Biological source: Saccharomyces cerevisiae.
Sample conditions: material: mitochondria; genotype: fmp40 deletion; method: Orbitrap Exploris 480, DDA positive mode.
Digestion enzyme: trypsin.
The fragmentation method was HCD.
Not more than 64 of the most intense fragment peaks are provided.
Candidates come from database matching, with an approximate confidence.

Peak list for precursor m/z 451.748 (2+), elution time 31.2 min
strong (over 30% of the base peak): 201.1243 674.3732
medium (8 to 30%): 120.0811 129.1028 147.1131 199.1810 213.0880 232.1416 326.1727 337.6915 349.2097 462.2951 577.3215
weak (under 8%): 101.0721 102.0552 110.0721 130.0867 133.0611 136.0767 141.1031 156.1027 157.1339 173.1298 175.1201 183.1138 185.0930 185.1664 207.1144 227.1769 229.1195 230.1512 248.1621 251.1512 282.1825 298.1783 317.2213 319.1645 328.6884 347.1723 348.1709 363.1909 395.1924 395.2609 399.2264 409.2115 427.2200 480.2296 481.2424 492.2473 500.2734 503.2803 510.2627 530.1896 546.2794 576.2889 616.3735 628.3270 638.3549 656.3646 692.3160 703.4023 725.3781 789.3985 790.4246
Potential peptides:
* DIPDLTTK	99%
Intensity explained: 66%; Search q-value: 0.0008; Source protein: Mitochondrial hydrolase YKR070W (YKR070W, P36151); Taxon: Saccharomyces cerevisiae; Observed mass: 901.481 Da; Order not fixed by the main ion series: D1-I2
Explained peaks: a2 = 201.1243, y6 = 674.3732, y6++ = 337.6915, y1-H2O = 129.1028, y4 = 462.2951, y5 = 577.3215, internal PD = 213.0880, y1 = 147.1131, y3 = 349.2097, b3 = 326.1727, y1-NH3 = 130.0867, b2 = 229.1195, y2 = 248.1621, internal PDLT = 427.2200, internal PD-CO = 185.0930, y6-H2O = 656.3646, y6-H2O++ = 328.6884, y2-H2O = 230.1512, a3 = 298.1783